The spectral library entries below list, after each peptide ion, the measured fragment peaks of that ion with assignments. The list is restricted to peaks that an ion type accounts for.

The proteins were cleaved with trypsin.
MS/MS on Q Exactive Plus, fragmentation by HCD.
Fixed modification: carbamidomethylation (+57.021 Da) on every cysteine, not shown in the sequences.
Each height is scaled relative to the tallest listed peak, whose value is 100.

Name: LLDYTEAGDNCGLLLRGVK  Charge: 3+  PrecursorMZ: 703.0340
pk 147.112 25 <y1>
pk 171.112 5 <int GL>
pk 173.091 6 <int EA-CO>
pk 199.179 100 <a2>
pk 201.086 5 <int EA>
pk 201.122 13 <int LD-CO>
pk 203.101 8 <int TE-CO>
pk 213.085 7 <int TE-H2O>
pk 227.174 37 <b2>
pk 229.116 10 <int LD>
pk 231.096 20 <int TE>
pk 247.106 6 <int YT-H2O>
pk 251.101 25 <int DY-CO>
pk 265.116 5 <int YT>
pk 279.095 15 <int DY>
pk 302.132 7 <int TEA>
pk 303.201 8 <y3>
pk 342.200 36 <b3>
pk 362.132 15 <int DYT-H2O>
pk 380.143 11 <int DYT>
pk 459.301 13 <y4>
pk 565.326 33 <y10(2+)>
pk 572.385 15 <y5>
pk 622.839 12 <y11(2+)>
pk 651.348 30 <y12(2+)>
pk 685.468 19 <y6>
pk 686.867 36 <y13(2+)>
pk 742.383 12 <y14-H2O(2+)>
pk 751.389 19 <y14(2+)>
pk 793.404 7 <y15-NH3(2+)>
pk 801.911 32 <y15(2+)>
pk 855.573 20 <y8>
pk 883.444 21 <y16(2+)>
pk 932.449 10 <y17-NH3(2+)>
pk 940.957 31 <y17(2+)>
pk 997.493 6 <y18(2+)>
pk 1015.604 18 <y9>
pk 1129.645 42 <y10>
pk 1227.642 6 <y11-NH3>
pk 1244.669 18 <y11>
pk 1284.671 6 <y12-NH3>
pk 1301.691 32 <y12>
pk 1372.727 20 <y13>
pk 1501.771 6 <y14>
Assignment confidence: 99%

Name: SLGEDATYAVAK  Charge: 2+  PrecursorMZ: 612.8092
pk 86.097 58 <L/I immonium>
pk 102.055 10 <E immonium>
pk 129.102 49 <y1-H2O>
pk 130.086 16 <y1-NH3>
pk 136.075 33 <Y immonium>
pk 143.117 7 <int LG-CO>
pk 147.112 28 <y1>
pk 159.076 11 <int GE-CO>
pk 171.112 7 <int LG>
pk 173.092 5 <int AT>
pk 173.128 100 <a2>
pk 183.113 3 <b2-H2O>
pk 187.070 11 <int GE>
pk 201.122 27 <b2>
pk 218.149 9 <y2>
pk 237.121 5 <int TY-CO>
pk 240.134 3 <b3-H2O>
pk 258.144 12 <b3>
pk 265.117 3 <int TY>
pk 317.217 6 <y3>
pk 336.154 5 <int ATY>
pk 388.254 7 <y4>
pk 551.315 4 <y5>
pk 652.366 7 <y6>
pk 723.404 7 <y7>
pk 838.427 15 <y8>
pk 1024.489 17 <y10>
Assignment confidence: 99%